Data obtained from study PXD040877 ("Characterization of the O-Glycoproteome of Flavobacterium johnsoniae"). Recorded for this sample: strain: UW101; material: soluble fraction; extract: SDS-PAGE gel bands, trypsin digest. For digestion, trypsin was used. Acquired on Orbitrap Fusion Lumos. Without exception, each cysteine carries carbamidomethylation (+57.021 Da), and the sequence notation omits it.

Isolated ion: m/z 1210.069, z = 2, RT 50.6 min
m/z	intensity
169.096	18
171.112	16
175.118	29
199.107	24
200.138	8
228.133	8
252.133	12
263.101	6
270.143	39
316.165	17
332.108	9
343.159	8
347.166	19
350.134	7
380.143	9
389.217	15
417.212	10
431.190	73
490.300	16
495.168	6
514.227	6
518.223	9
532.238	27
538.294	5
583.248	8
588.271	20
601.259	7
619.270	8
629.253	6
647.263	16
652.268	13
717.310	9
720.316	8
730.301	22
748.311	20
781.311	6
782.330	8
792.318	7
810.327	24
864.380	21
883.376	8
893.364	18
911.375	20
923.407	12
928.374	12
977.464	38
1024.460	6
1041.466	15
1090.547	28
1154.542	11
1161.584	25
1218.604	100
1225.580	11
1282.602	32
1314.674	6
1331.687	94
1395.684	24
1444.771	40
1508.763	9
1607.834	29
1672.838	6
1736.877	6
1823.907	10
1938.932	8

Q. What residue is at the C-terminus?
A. R, arginine.

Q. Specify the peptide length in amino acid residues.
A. It contains 21 residues.

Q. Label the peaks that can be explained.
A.
175.118: y1
652.268: y5
781.311: y6
928.374: y7
1041.466: y8
1154.542: y9
1225.580: y10
1282.602: y11
1395.684: y12
1508.763: y13
199.107: b2
270.143: b3
417.212: b4
532.238: b5
619.270: b6
748.311: b7
911.375: b8
1024.460: b9
588.271: y5-CH4SO
717.310: y6-CH4SO
864.380: y7-CH4SO
977.464: y8-CH4SO
1090.547: y9-CH4SO
1161.584: y10-CH4SO
1218.604: y11-CH4SO
1331.687: y12-CH4SO
1444.771: y13-CH4SO
1607.834: y14-CH4SO
1736.877: y15-CH4SO
1823.907: y16-CH4SO
1938.932: y17-CH4SO
252.133: b3-H2O
514.227: b5-H2O
601.259: b6-H2O
730.301: b7-H2O
893.364: b8-H2O
171.112: a2
389.217: a4
720.316: a7
883.376: a8
316.165: int. PAF
332.108: int. DSE
350.134: int. FDS
380.143: int. SEY
431.190: int. PAFD
495.168: int. DSEY
518.223: int. PAFDS
647.263: int. PAFDSE

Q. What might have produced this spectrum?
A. TPAFDSEYILGAILFENTM[+15.9949]DR
Match confidence: almost certain

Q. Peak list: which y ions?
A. y1, y5, y6, y7, y8, y9, y10, y11, y12 and y13.

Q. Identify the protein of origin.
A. Fructose-bisphosphate aldolase class 1 (fda, A5FLD7), residues 63 to 83.

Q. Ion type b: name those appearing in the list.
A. b2, b3, b4, b5, b6, b7, b8 and b9.